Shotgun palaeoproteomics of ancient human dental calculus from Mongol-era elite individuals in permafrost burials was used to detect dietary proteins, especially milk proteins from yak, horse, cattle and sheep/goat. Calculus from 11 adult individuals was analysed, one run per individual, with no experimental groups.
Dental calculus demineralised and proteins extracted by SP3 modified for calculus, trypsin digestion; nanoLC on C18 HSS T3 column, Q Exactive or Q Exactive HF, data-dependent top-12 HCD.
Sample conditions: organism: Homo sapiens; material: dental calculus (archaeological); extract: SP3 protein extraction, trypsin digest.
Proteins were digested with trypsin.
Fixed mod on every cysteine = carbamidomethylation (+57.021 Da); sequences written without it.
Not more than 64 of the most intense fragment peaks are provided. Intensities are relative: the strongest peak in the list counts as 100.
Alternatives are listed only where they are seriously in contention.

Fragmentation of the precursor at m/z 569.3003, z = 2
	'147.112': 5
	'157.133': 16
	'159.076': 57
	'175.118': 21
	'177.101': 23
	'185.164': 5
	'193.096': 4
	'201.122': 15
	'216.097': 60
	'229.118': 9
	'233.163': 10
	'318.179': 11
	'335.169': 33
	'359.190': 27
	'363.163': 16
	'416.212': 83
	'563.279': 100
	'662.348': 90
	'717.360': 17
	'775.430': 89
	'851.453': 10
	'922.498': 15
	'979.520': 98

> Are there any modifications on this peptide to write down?
Reportable modification: yes; deamidation on N10.

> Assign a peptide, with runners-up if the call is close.
SAGFLVFGPN[Deamidated]K [95%]

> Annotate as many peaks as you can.
  147.112 y1 +K
  359.190 y3 +PN[Deamidated]
  416.212 y4 +G
  563.279 y5 +F
  662.348 y6 +V
  775.430 y7 +L
  922.498 y8 +F
  979.520 y9 +G
  159.076 b2 +SA
  216.097 b3 +G
  363.163 b4 +F
  335.169 a4
  318.179 int. GFL

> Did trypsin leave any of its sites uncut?
None.

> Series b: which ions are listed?
b2, b3 and b4.

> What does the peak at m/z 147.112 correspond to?
Peak at m/z 147.112, assigned y1: the last residue (K), charge 1+.

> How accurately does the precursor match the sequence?
Theoretical m/z = 569.3006, thus error = -0.5 ppm.